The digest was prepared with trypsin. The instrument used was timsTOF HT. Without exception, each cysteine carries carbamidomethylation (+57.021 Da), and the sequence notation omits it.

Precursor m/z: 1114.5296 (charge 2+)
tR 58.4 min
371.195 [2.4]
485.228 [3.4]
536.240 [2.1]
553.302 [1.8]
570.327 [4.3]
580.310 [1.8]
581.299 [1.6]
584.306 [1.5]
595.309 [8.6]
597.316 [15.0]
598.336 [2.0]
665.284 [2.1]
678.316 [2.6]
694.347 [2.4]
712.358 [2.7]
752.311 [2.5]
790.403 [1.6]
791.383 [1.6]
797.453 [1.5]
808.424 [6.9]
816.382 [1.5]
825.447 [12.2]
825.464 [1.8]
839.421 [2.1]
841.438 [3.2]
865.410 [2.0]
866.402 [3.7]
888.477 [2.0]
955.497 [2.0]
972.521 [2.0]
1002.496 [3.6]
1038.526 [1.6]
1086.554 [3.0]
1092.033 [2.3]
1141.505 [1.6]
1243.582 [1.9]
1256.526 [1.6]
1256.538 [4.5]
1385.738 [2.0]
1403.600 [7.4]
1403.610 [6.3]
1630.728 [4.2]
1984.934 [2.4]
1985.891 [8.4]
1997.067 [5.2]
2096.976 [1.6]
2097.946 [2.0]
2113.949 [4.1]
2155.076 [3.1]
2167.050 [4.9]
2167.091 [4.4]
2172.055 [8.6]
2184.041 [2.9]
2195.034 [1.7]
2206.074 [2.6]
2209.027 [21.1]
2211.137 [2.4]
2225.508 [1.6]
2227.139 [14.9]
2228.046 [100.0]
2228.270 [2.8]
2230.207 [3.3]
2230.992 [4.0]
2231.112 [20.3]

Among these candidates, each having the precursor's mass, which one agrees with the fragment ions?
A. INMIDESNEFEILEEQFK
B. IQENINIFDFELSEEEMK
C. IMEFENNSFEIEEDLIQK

Candidate B: IQENINIFDFELSEEEMK. Compare the matched b and y ions: 0 for A, 13 for B and 0 for C.

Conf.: firm, 99%
Annotation:
| m/z | ion |
|---|---|
| 2228.046 | precursor |
| 825.447 | b7 |
| 1403.600 | y11 |
| 808.424 | b7-NH3 |
| 1256.538 | y10 |
| 1630.728 | y13 |
| 485.228 | b4 |
| 712.358 | b6 |
| 752.311 | y6 |
| 371.195 | b3 |
| 694.347 | b6-H2O |
| 665.284 | y5 |
| 536.240 | y4 |
| 865.410 | y7 |
| 972.521 | b8 |
| 955.497 | b8-NH3 |
| 2097.946 | y17-NH3 |
| 580.310 | b5-H2O |
| 581.299 | b5-NH3 |
| 2096.976 | y17-H2O |
| 1141.505 | y9 |
| 797.453 | a7 |